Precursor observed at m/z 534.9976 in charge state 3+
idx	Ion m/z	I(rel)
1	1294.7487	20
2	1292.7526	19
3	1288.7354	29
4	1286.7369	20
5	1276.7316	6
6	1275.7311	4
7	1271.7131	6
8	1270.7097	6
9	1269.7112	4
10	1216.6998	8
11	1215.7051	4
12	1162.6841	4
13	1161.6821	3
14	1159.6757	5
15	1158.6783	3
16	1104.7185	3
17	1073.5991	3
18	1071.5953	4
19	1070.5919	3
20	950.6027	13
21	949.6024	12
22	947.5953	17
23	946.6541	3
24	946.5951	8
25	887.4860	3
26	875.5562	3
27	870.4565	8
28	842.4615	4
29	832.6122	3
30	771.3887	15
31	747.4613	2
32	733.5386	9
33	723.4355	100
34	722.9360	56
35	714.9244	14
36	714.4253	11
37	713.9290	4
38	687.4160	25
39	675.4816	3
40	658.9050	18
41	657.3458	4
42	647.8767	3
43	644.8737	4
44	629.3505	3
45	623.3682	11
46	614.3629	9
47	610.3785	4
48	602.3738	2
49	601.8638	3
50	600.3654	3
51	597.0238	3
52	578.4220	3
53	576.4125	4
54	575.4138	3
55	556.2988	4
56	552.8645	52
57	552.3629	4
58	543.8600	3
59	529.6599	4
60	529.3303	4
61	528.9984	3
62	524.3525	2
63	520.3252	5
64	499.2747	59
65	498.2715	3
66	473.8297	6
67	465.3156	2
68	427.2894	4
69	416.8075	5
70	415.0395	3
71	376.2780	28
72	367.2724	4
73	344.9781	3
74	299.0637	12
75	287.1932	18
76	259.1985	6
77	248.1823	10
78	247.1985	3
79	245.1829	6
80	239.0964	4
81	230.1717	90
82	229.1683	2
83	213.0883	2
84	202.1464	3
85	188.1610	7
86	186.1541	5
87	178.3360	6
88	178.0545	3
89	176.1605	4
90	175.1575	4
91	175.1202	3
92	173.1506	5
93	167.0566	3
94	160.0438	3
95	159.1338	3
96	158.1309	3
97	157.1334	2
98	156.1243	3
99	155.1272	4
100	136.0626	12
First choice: (tmt)-GPDGTNVK(tmt)K(tmt), 0.99
Elemental formula: C62[13C]12H126N15[15N]3O20 | Calculated mass: 1601.9709 Da | Precursor error: +0.0 ppm | Explained intensity: 39% | Precursor neutral mass: 1601.971 Da | Residues the ladder does not order: none
Assigned peaks: 230.1717 is cleaved tag | 499.2747 is b3+ | 552.8645 is y6++ | 376.2780 is y1+ | 658.9050 is y8++ | 287.1932 is b1+ | 771.3887 is b6+ | 614.3629 is b8++ | 733.5386 is y2+ | 870.4565 is b7+ | 473.8297 is y4++ | 259.1985 is a1+ | 416.8075 is y3++ | 657.3458 is b5+ | 842.4615 is a7+ | 529.6599 is parent-NH3+++ iso1 | 367.2724 is y2++ | 556.2988 is b4+ | 610.3785 is y7++ | 529.3303 is parent-NH3+++ | 629.3505 is a5+ | 832.6122 is y3+ | 946.6541 is y4+ | 528.9984 is parent-H2O+++ | 601.8638 is y7-NH3++ | 1104.7185 is y6+ | 543.8600 is y6-H2O++ | 465.3156 is y4-NH3++ | 524.3525 is y5++

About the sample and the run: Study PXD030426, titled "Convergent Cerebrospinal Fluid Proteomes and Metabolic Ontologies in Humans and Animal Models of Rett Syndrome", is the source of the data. The study's record names Homo sapiens and Rattus norvegicus. Digestion enzyme: trypsin. Setup: Orbitrap Fusion Lumos, HCD.